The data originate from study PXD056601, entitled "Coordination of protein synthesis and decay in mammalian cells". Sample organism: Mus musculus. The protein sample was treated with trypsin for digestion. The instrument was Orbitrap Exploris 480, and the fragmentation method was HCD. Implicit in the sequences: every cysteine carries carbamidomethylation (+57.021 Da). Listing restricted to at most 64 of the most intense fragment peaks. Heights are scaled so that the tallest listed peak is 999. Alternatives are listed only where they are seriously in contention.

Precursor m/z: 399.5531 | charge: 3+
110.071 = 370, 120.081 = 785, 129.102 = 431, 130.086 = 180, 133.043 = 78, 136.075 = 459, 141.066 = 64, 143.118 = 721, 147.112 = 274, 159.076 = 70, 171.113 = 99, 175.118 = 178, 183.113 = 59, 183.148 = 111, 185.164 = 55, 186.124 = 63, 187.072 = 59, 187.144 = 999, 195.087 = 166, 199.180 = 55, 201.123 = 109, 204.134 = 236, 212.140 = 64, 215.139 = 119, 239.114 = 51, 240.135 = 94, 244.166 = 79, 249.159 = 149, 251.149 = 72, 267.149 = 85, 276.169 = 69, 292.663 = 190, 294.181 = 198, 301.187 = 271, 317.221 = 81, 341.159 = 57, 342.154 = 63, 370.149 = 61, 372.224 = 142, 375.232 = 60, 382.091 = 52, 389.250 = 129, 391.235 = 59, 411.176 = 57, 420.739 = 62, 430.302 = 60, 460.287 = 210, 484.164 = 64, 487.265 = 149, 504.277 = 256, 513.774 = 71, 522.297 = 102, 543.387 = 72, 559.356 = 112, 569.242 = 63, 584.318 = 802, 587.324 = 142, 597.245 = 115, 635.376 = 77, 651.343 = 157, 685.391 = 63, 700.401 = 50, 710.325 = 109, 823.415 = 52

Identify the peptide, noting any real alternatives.
GLGECHLLLGK (secure, 99%)

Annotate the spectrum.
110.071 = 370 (imm H), 120.081 = 785 (none), 129.102 = 431 (y1-H2O), 130.086 = 180 (y1-NH3), 133.043 = 78 (imm C(cam)), 136.075 = 459 (none), 141.066 = 64 (none), 143.118 = 721 (a2), 147.112 = 274 (y1), 159.076 = 70 (none), 171.113 = 99 (b2), 175.118 = 178 (none), 183.113 = 59 (none), 183.148 = 111 (none), 185.164 = 55 (none), 186.124 = 63 (y2-H2O), 187.072 = 59 (none), 187.144 = 999 (none), 195.087 = 166 (none), 199.180 = 55 (none), 201.123 = 109 (none), 204.134 = 236 (y2), 212.140 = 64 (none), 215.139 = 119 (none), 239.114 = 51 (none), 240.135 = 94 (none), 244.166 = 79 (none), 249.159 = 149 (none), 251.149 = 72 (none), 267.149 = 85 (none), 276.169 = 69 (none), 292.663 = 190 (none), 294.181 = 198 (none), 301.187 = 271 (none), 317.221 = 81 (y3), 341.159 = 57 (none), 342.154 = 63 (none), 370.149 = 61 (none), 372.224 = 142 (none), 375.232 = 60 (none), 382.091 = 52 (none), 389.250 = 129 (none), 391.235 = 59 (none), 411.176 = 57 (none), 420.739 = 62 (y7++), 430.302 = 60 (y4), 460.287 = 210 (none), 484.164 = 64 (int GECH), 487.265 = 149 (none), 504.277 = 256 (none), 513.774 = 71 (y9++), 522.297 = 102 (none), 543.387 = 72 (y5), 559.356 = 112 (none), 569.242 = 63 (none), 584.318 = 802 (none), 587.324 = 142 (none), 597.245 = 115 (none), 635.376 = 77 (none), 651.343 = 157 (none), 685.391 = 63 (none), 700.401 = 50 (none), 710.325 = 109 (none), 823.415 = 52 (none)

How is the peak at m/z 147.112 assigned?
It is y1 at m/z 147.112: the last residue (K), charge 1+.

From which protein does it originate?
Superkiller complex protein 3 (Skic3, F8VPK0), residues 671 to 681.

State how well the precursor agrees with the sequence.
Error in ppm: -0.7 (calculated m/z 399.5534).

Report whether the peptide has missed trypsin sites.
None.